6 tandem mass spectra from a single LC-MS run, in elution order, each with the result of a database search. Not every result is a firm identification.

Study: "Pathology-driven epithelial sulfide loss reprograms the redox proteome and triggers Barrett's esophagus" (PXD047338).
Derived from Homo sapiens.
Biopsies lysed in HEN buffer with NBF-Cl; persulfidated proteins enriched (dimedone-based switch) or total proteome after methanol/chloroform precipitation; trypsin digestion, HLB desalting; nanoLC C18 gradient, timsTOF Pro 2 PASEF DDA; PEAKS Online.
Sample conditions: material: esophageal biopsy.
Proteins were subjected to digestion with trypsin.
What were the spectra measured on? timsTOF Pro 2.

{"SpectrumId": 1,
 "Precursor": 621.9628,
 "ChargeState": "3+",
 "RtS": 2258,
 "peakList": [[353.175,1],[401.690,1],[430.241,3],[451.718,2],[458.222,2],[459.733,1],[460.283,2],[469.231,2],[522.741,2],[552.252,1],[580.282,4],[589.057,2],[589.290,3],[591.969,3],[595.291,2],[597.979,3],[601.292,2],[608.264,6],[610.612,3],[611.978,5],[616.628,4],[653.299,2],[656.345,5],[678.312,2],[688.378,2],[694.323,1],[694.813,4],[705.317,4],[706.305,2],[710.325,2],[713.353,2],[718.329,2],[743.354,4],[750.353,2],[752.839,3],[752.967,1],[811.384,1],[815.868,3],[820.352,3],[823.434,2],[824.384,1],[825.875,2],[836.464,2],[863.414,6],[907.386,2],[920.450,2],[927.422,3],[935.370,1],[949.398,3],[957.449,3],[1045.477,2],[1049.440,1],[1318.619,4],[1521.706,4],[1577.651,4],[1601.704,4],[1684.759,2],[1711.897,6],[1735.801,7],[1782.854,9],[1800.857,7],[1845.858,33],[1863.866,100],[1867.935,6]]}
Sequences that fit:
- KDVDAAYM[Oxidation]NKVELEAK with an aluminium ion in place of three protons (+23.958 Da); the site is not settled | 40%
Peak assignments: y4 at 460.283, y11 2+ at 656.345, y13 at 1521.706, y15 at 1735.801, y13-NH3 2+ at 752.839, b13-H2O 2+ at 750.353

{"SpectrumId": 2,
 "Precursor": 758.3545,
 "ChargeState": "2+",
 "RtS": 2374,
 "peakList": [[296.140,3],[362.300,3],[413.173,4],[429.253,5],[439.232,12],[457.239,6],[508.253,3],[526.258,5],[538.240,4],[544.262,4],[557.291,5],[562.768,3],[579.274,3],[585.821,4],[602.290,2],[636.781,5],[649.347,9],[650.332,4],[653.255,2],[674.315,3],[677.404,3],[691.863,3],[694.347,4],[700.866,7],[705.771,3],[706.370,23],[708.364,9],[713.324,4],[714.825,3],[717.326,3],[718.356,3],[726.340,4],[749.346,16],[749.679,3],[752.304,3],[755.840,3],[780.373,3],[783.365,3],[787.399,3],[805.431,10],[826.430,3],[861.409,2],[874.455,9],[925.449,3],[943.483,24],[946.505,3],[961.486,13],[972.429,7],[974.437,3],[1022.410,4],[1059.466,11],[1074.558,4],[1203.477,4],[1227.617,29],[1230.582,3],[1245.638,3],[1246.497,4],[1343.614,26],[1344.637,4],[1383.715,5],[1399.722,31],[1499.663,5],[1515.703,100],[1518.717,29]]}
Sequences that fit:
- ATGGGLSS[Phospho]VGGGSSTIK | 90%
Peak assignments: y7 at 649.347, y8 at 706.370, y9 at 805.431, y10 at 972.429, y11 at 1059.466, y15 at 1343.614, b6 at 457.239, b7 at 544.262, y10-H3PO4 at 874.455, y11-H3PO4 at 961.486, y12-H3PO4 at 1074.558, y15-H3PO4 at 1245.638, b6-H2O at 439.232, b7-H2O at 526.258, prec-H2O 2+ at 749.346, prec at 1515.703

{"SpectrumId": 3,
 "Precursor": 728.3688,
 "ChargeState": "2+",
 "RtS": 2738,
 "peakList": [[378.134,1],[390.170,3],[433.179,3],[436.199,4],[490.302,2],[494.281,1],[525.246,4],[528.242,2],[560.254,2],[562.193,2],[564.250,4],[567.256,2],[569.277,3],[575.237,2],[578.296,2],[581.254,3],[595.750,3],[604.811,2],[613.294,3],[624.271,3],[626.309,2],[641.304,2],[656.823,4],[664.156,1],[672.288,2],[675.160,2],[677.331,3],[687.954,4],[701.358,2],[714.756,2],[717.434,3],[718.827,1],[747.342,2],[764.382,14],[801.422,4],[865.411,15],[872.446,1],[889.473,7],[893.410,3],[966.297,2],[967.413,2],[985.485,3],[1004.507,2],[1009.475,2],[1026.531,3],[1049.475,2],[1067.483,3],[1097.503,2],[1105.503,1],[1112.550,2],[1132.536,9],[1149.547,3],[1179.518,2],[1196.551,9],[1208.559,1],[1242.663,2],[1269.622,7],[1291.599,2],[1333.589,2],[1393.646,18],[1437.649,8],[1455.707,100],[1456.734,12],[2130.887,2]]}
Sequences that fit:
- SVDQHGDNLKNTK | 85%
Specificity: one end was not made by the enzyme
Peak assignments: y4 at 490.302, y6 at 717.434, y8 at 889.473, y9 at 1026.531, y11 at 1269.622, b5 at 567.256, b6 at 624.271, b11 at 1208.559, y8-NH3 at 872.446, y10-NH3 2+ at 569.277, y11-H2O 2+ at 626.309, b12-H2O at 1291.599

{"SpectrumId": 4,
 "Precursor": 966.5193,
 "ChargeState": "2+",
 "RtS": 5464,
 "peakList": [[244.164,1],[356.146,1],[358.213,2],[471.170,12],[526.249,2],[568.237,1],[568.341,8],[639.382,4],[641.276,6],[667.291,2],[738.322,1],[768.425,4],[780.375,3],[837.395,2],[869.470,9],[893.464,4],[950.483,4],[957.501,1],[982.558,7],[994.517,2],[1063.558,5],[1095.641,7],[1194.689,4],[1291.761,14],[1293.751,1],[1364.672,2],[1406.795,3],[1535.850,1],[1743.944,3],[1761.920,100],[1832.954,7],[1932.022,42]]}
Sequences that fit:
- WS[Phospho]KILELLRHMVAQK | 55%
Peak assignments: y7 at 869.470, y8 at 982.558, y9 at 1095.641, b6 at 837.395, b7 at 950.483, b8 at 1063.558, b14 2+ at 893.464, prec-H2O 2+ at 957.501, prec at 1932.022

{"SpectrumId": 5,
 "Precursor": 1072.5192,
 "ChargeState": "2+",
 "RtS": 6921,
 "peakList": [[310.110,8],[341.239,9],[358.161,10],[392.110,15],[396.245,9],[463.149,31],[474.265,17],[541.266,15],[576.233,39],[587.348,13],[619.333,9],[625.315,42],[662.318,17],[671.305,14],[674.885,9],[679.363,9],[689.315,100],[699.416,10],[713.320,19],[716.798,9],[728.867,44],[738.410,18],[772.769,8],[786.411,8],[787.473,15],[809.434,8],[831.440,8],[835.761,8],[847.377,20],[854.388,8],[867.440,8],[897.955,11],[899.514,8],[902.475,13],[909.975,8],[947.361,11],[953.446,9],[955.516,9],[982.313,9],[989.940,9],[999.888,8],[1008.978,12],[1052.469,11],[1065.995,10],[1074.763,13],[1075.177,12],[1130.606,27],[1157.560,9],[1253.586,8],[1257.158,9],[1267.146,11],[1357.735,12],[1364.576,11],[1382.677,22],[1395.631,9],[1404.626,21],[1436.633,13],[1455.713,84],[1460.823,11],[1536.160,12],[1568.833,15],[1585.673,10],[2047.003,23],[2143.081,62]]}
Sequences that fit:
- DM[Oxidation]EALLPLM[Dioxidation]NMVIYSIDK | 25%
- DM[Oxidation]EALLPLMNM[Dioxidation]VIYSIDK | 15%
Peak assignments, taking the likeliest candidate: y5 at 625.315, y6 at 738.410, y12 at 1455.713, y13 at 1568.833, b3 at 392.110, b4 at 463.149, b5 at 576.233, b6 at 689.315, b6-H2O at 671.305

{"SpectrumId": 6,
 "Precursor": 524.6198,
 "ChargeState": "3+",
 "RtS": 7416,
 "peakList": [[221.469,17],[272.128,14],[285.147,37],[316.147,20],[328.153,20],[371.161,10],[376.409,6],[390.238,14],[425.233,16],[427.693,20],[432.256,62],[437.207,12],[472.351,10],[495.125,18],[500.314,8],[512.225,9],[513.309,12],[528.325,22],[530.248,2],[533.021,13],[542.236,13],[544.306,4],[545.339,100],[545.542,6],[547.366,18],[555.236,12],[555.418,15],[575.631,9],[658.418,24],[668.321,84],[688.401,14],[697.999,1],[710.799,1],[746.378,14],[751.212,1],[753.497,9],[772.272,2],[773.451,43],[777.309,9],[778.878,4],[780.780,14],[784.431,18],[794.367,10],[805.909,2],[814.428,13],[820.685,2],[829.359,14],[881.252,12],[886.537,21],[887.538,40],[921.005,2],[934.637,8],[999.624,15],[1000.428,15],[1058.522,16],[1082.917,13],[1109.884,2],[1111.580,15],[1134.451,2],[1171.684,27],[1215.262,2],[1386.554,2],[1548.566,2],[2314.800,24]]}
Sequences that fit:
- GVDEATIIDILTK[Formyl]R | 85%
- GVDEATIIDILT[Formyl]KR | 5%
Peak assignments, taking the likeliest candidate: y3 at 432.256, y4 at 545.339, y5 at 658.418, y6 at 773.451, y7 at 886.537, y8 at 999.624, y8 2+ at 500.314, b3 at 272.128, b6-H2O at 555.236, b7-H2O at 668.321